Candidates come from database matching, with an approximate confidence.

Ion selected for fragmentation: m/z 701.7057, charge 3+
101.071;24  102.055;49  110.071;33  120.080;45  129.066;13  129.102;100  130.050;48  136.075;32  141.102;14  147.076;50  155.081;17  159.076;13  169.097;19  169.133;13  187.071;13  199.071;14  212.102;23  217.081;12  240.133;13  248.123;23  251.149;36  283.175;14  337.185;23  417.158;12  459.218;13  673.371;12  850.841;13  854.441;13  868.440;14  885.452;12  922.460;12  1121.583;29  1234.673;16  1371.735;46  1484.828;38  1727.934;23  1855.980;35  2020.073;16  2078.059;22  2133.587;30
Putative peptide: LHKAISLENDIHIIEETQ - 90%
Precursor mass error: -2.6 ppm | Protein: Semaphorin-4D (SEMA4D, A0A3Q1LQU8) | Residues: 448-465 | Precursor neutral mass: 2102.095 Da
Peak annotations: {"101.071": "imm. Q", "102.055": "imm. E", "110.071": "imm. H", "129.066": "y1-H2O", "130.050": "y1-NH3", "147.076": "y1", "248.123": "y2", "251.149": "b2", "1121.583": "b10", "1234.673": "b11", "1371.735": "b12", "1484.828": "b13", "1855.980": "b16"}

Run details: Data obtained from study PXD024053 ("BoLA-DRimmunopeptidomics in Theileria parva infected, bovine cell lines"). The sample was prepared from Bos taurus. Protease: none.